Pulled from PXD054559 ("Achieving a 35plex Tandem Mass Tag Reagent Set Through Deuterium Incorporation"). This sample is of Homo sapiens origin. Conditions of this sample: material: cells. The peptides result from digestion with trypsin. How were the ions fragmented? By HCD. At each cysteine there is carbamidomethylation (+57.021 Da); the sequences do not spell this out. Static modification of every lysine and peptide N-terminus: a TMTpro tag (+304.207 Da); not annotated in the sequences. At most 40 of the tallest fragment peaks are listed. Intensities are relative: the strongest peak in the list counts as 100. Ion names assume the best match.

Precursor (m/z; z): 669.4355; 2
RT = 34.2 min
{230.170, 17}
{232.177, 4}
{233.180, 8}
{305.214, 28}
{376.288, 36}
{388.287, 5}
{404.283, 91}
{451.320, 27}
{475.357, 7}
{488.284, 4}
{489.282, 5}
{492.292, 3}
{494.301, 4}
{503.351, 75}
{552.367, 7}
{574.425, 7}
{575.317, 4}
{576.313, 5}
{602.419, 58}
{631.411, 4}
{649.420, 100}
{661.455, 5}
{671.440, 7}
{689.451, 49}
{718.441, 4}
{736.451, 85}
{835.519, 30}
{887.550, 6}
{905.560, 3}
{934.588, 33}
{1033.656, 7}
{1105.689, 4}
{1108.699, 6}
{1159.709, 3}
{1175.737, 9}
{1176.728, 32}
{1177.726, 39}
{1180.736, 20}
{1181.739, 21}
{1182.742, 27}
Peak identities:
- tag ion, 305.214
- a1, 376.288
- b1, 404.283
- y1, 451.320
- a2, 475.357
- b2, 503.351
- y2, 552.367
- a3, 574.425
- b3, 602.419
- y3-H2O, 631.411
- y3, 649.420
- a4, 661.455
- b4-H2O, 671.440
- b4, 689.451
- y4-H2O, 718.441
- y4, 736.451
- y5, 835.519
- b6, 887.550
- y6, 934.588
Best match: VVVSPTK (0.99)
Monoisotopic mass: 1336.8575 Da | Precursor mass error: -0.8 ppm | Explained intensity: 74% | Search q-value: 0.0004 | Protein: Nucleolin (NCL, P19338) | Protein positions: 64-70 | Measured neutral mass: 1336.856 Da